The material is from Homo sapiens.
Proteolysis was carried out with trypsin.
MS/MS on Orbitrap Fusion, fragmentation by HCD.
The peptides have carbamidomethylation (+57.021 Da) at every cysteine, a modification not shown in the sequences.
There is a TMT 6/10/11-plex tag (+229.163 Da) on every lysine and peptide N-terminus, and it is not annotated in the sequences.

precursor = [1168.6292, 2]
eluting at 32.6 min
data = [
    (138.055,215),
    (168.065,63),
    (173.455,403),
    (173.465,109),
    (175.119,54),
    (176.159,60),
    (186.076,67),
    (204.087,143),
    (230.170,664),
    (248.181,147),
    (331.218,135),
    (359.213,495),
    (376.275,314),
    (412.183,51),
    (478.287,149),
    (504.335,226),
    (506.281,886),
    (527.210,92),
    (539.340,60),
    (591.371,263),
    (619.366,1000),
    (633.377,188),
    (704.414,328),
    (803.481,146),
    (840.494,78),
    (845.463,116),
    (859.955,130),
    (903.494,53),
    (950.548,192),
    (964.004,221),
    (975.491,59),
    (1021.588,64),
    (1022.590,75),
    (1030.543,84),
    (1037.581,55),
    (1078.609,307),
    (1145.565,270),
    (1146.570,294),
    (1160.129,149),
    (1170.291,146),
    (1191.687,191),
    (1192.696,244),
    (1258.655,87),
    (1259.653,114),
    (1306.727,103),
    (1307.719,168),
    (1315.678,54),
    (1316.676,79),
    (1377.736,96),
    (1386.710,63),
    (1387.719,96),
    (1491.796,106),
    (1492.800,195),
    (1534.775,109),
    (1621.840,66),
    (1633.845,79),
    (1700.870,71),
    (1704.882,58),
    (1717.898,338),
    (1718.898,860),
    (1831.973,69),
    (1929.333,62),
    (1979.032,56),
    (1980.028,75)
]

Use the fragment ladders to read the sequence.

The neutral mass calculated from the precursor m/z 1168.6292 and charge 2+ is 2335.244 Da.

Beginning at water plus a proton (19.018), read the y ions from the C-terminus:
y1 376.275: +357.257 = K(+229.16)
y2 504.335: +128.060 = Q
y3 633.377: +129.042 = E
y4 704.414: +71.037 = A
y5 803.481: +99.067 = V
y6 950.548: +147.067 = F
y7 1021.588: +71.040 = A
y8 1078.609: +57.021 = G
y9 1191.687: +113.078 = L/I
y10 1306.727: +115.040 = D
y12 1491.796: +185.069 = a mass that would fit A + N, or G + Q
y14 1717.898: +226.102 = a mass that would fit E + P
Intact peptide (MH+) less the final y ion: 618.35 = an unassigned stretch

b-ion series, N-terminus onward, starting at 1.007 (a proton):
b1 359.213: +358.206 = E with the terminal +229.16
b2 506.281: +147.068 = F
b3 619.366: +113.085 = L/I
b5 845.463: +226.097 = a mass that would fit E + P
b7 1030.543: +185.080 = a mass that would fit A + N, or G + Q
b8 1145.565: +115.022 = D
b9 1258.655: +113.090 = L/I
b10 1315.678: +57.023 = G
b11 1386.710: +71.032 = A

Partial sequence: EFL[gap 226.097][gap 185.080]DLGAFVAEQK. Any L could be I.

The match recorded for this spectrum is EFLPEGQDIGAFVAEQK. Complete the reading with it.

The gap of 226.097 is PE, calculated 226.095.
The gap of 185.080 is GQ, calculated 185.080.
Peptide mass: 2335.247 Da (calculated).

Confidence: very high
Assigned peaks:
| m/z | ion |
|---|---|
| 619.366 | b3 |
| 506.281 | b2 |
| 230.170 | intact tag |
| 359.213 | b1 |
| 1717.898 | y14 |
| 704.414 | y4 |
| 376.275 | y1 |
| 1078.609 | y8 |
| 1146.570 | b8 isotope |
| 1145.565 | b8 |
| 591.371 | a3 |
| 1192.696 | y9 isotope |
| 504.335 | y2 |
| 950.548 | y6 |
| 1191.687 | y9 |
| 633.377 | y3 |
| 478.287 | a2 |
| 803.481 | y5 |
| 331.218 | a1 |
| 845.463 | b5 |
| 1259.653 | b9 isotope |
| 1491.796 | y12 |
| 1306.727 | y10 |
| 1387.719 | b11 isotope |
| 527.210 | internal-PEGQD |
| 1258.655 | b9 |
| 1030.543 | b7 |
| 1316.676 | b10 isotope |
| 1022.590 | y7 isotope |
| 1700.870 | y14-NH3 |
| 1021.588 | y7 |
| 1386.710 | b11 |
| 1315.678 | b10 |
| 412.183 | internal-PEGQ |